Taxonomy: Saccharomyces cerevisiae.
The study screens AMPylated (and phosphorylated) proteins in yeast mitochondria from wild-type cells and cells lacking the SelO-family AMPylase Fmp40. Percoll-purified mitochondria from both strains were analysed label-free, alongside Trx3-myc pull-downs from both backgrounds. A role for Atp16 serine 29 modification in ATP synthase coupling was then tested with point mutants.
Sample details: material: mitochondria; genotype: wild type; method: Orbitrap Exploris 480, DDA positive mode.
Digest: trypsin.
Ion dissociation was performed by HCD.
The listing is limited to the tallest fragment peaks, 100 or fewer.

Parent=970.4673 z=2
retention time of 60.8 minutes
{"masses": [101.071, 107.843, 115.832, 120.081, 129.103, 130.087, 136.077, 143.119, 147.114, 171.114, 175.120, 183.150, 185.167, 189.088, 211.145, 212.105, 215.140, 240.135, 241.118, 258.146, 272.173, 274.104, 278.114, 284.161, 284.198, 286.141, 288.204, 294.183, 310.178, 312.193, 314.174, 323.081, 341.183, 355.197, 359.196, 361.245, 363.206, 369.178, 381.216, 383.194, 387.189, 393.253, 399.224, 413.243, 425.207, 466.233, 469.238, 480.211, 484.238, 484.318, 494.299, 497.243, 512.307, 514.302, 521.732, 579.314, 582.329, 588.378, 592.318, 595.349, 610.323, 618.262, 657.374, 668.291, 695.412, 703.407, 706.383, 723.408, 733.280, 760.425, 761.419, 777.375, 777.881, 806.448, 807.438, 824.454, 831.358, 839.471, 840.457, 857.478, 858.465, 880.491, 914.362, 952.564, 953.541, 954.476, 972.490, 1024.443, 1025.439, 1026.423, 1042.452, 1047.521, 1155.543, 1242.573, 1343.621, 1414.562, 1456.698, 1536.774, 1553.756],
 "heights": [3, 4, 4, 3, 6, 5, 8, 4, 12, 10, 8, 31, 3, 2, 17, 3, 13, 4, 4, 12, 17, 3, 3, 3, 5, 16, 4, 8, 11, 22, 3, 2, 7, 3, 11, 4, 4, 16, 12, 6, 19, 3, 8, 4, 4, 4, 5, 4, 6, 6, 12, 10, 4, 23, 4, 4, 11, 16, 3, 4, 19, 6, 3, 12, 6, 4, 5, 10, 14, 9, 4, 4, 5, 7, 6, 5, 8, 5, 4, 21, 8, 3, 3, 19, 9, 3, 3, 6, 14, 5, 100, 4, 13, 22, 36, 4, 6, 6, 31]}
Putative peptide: N[+0.9840]GLTPITSLPNYNEDYK
Probability: 98%
Alternative assignments: nothing close
Elemental formula: C86H130N20O31; Monoisotopic mass: 1938.9211 Da; Matched intensity: 59%; Cleavages seen: 12 of 16; Organism: Saccharomyces cerevisiae; Order taken from the database: N1-L3, P10-N11, N13-E14
Annotation:
129.103 → y1-H2O+
130.087 → y1-NH3+
136.077 → immonium Y
143.119 → internal GL-CO
147.114 → y1+
171.114 → internal GL
183.150 → internal PI-CO
189.088 → internal TS
211.145 → internal PI
212.105 → internal PN
215.140 → internal LT
258.146 → a3+
278.114 → internal NY
286.141 → b3+
294.183 → internal LTP-H2O
310.178 → y2+
312.193 → internal LTP
359.196 → a4+
369.178 → b4-H2O+
387.189 → b4+
399.224 → internal PITS
413.243 → internal TPIT
425.207 → y3+
466.233 → b5-H2O+
484.238 → b5+
512.307 → internal PITSL
521.732 → y8++
579.314 → b6-H2O+
668.291 → y5+
733.280 → internal PNYNED
777.375 → y13++
777.881 → y13++ iso1
831.358 → y6+
880.491 → b9-H2O+
1024.443 → y8-H2O+
1025.439 → y8-NH3+
1042.452 → y8+
1155.543 → y9+
1242.573 → y10+
1343.621 → y11+
1456.698 → y12+
1553.756 → y13+